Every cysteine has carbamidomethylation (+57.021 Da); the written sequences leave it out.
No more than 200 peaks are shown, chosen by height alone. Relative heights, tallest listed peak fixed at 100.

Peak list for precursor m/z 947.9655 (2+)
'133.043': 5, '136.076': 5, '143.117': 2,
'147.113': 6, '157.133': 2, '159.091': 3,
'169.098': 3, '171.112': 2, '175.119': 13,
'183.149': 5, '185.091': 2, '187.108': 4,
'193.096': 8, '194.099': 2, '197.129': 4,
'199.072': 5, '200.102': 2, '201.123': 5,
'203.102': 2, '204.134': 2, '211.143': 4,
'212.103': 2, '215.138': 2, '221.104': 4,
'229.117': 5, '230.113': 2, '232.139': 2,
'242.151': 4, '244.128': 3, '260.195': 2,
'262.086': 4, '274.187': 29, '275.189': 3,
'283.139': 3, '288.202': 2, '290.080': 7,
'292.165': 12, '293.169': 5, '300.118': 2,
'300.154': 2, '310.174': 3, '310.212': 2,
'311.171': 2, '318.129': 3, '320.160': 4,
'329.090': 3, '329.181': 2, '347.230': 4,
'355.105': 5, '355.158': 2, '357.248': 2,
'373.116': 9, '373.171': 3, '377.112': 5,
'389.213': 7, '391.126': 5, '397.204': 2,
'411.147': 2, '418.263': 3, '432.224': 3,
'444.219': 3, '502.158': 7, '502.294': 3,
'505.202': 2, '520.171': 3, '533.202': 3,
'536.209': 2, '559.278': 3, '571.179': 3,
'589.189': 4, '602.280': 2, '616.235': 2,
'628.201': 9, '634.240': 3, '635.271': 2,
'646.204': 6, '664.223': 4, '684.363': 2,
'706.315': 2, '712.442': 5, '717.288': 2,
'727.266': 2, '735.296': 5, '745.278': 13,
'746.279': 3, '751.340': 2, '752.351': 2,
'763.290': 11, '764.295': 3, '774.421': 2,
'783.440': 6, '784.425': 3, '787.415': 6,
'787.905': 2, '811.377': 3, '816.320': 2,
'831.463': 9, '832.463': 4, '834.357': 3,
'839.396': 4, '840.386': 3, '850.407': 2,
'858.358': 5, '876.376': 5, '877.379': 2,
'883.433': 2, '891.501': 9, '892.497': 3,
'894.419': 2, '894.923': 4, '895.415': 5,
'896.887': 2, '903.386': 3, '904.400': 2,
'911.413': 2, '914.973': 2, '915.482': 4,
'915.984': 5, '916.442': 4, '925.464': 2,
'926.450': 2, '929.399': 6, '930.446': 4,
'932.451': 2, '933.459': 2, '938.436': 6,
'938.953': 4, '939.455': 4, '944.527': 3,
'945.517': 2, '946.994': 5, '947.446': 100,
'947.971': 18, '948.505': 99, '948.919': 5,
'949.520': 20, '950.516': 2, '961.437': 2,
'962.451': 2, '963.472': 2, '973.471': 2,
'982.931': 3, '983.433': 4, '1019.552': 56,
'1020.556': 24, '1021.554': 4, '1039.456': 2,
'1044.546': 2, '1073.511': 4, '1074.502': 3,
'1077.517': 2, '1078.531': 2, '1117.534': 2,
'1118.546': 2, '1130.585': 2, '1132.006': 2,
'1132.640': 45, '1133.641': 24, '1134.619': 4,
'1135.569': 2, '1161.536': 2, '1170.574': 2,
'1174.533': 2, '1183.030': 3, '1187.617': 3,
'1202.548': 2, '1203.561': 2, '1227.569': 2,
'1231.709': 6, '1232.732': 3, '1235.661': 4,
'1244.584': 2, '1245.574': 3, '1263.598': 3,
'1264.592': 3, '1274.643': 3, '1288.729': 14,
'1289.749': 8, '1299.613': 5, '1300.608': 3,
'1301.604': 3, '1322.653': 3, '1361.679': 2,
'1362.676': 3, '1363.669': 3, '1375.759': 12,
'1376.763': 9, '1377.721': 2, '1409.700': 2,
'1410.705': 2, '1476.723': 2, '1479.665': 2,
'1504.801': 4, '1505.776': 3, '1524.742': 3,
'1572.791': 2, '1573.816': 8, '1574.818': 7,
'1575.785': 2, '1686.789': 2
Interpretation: ETCESGVIAGYP(+15.99)LIDVR (0.60)
Measured neutral mass: 1893.916 Da
Fragment matches:
- y1 +R, 175.119
- y2 +V, 274.187
- y3 +D, 389.213
- y4 +I, 502.294
- y7 +YP(+15.99)L, 891.501
- y9 +AG, 1019.552
- y10 +I, 1132.640
- y11 +V, 1231.709
- y12 +G, 1288.729
- y13 +S, 1375.759
- y14 +E, 1504.801
- y16^2 +TC, 883.433
- b3 +ETC, 391.126
- b4 +E, 520.171
- b6 +SG, 664.223
- b7 +V, 763.290
- b8 +I, 876.376
- b3-18, 373.116
- b4-18, 502.158
- b5-18, 589.189
- b6-18, 646.204
- b7-18, 745.278
- b8-18, 858.358
- b9-18, 929.399
- a2, 203.102
- a7, 735.296
- precursor-18^2, 938.953
- precursor^2, 947.971
- internal-ID-28, 201.123
- internal-ID, 229.117
- internal-IAG, 242.151
- internal-SGV, 244.128
- internal-TC, 262.086
- internal-CE, 290.080
- internal-ESGV, 373.171
- internal-CES, 377.112
- imm C(cam), 133.043
- imm Y, 136.076
- y2 M+1, 275.189
- b7-18 M+1, 746.279
- b7 M+1, 764.295
- b8 M+1, 877.379
- y7 M+1, 892.497
- precursor-18^2 M+1, 939.455
- y9 M+1, 1020.556
- y9 M+2, 1021.554
- y10 M+1, 1133.641
- y13 M+1, 1376.763

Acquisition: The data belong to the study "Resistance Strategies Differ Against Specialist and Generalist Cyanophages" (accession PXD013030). Conditions of this sample: organism: Synechococcus; treatment: cyanophage infection. Cleavage enzyme: trypsin. Spectra were acquired by HCD fragmentation; the instrument was Q Exactive.